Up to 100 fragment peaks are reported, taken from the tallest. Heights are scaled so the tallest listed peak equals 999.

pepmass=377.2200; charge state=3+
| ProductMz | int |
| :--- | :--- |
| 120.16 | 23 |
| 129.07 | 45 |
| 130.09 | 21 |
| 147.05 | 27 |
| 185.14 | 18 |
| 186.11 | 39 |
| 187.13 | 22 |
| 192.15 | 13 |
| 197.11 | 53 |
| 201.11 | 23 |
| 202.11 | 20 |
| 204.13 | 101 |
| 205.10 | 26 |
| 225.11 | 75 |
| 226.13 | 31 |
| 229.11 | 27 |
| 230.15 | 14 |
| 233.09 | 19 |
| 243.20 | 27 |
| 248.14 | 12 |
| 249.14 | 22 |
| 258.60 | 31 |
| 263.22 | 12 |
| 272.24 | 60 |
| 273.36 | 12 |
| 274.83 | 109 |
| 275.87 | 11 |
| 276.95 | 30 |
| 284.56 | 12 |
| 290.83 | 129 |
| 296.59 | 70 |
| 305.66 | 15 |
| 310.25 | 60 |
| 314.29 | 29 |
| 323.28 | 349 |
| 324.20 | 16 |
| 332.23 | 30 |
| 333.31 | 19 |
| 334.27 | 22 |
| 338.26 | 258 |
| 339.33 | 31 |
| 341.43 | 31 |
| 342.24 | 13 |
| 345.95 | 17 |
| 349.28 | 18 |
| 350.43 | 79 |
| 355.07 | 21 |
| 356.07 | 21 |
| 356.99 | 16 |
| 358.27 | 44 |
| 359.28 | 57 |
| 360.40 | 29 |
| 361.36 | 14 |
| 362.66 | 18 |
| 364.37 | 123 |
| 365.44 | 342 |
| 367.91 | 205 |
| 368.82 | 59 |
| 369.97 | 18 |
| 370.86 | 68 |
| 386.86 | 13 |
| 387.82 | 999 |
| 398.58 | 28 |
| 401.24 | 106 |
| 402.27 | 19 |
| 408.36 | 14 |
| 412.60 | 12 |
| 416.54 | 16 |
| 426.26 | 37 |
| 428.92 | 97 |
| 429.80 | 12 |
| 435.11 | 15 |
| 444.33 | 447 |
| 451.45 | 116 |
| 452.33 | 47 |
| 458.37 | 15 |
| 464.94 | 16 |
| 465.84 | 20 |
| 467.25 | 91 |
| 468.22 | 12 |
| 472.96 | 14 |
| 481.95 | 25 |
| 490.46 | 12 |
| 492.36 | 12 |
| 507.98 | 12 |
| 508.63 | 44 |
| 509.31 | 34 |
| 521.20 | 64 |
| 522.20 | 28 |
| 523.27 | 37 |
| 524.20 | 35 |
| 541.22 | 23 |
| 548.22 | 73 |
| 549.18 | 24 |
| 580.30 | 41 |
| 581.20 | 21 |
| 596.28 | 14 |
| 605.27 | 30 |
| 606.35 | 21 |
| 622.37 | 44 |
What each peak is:
* 147.05 = y1 +K
* 323.28 = y5++
* 387.82 = y6++ +E
* 444.33 = y7++ +L
* 364.37 = b6++
* 338.26 = b3-H2O
* 467.25 = b4-H2O
* 468.22 = b4-H2O isotope
Possible identities:
* ELLEEIKQK (confidence 0.99)
Mods: none; Calculated monoisotopic mass: 1128.6390 Da; Precursor mass error: -0.8 ppm; Cleavages seen: 5 of 8; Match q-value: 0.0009; Precursor neutral mass: 1128.638 Da; Order not fixed by the main ion series: E1-L2, E5-I6, K7-Q8

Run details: The analysed material came from Magallana gigas. The sample: material: gill mitochondria; extract: phosphoprotein-enriched mitochondrial proteins. The proteins were cleaved with trypsin. Fragments were measured at unit resolution, so match them within 0.5 m/z.